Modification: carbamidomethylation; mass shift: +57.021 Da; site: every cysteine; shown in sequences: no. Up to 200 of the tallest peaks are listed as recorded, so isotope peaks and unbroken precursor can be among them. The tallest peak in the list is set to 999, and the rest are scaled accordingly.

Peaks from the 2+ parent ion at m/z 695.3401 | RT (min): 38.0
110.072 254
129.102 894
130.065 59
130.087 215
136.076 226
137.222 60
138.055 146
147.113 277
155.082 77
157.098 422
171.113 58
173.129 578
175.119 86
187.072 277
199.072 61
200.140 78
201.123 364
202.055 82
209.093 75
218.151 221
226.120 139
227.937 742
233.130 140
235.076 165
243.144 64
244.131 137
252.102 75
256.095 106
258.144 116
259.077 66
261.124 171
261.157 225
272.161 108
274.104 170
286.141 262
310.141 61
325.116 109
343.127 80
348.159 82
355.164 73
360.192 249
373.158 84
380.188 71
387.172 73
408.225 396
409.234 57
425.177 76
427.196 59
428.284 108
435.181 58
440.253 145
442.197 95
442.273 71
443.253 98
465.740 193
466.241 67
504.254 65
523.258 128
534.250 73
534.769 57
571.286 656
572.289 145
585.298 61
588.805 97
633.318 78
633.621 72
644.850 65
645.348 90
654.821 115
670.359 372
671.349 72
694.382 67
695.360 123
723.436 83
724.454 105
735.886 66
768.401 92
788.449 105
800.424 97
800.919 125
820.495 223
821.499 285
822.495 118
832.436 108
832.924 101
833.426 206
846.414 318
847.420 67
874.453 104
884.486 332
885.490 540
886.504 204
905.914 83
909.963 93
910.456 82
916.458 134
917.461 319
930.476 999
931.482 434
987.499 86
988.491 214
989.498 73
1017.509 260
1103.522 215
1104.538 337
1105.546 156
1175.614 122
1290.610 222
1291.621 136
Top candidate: VGESSPYVYFNK
Match confidence: 99%
Elemental formula: C65H92N14O20
Calculated mass: 1388.6612 Da
Precursor mass error: +3.2 ppm
Bonds covered: 11 of 11
Measured neutral mass: 1388.666 Da
Order not shown by the fragments: none
Explained peaks: y7 (930.476), a2 (129.102), y4 (571.286), y7 iso1 (931.482), b2 (157.098), y3 (408.225), y5 (670.359), y9 (1104.538), y1 (147.113), b3 (286.141), y8 (1017.509), internal PYV (360.192), imm. Y (136.076), y2 (261.157), y11 (1290.610), y1-NH3 (130.087), y6 (833.426), y7++ (465.740), internal GES (274.104), y9 iso1 (1105.546), y4 iso1 (572.289), y2-NH3 (244.131), y11 iso1 (1291.621), internal PYVY (523.258), a3 (258.144), internal GES-H2O (256.095), b5-H2O (442.197), internal SPY (348.159), b4-H2O (355.164), y7++ iso1 (466.241)

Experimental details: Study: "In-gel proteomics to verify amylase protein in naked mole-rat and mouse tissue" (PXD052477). Species listed for the study: Mus musculus and Heterocephalus glaber. The sample: extract: in-gel tryptic digest. Protease: trypsin. The spectra come from Orbitrap Exploris 480, and fragmentation was by HCD.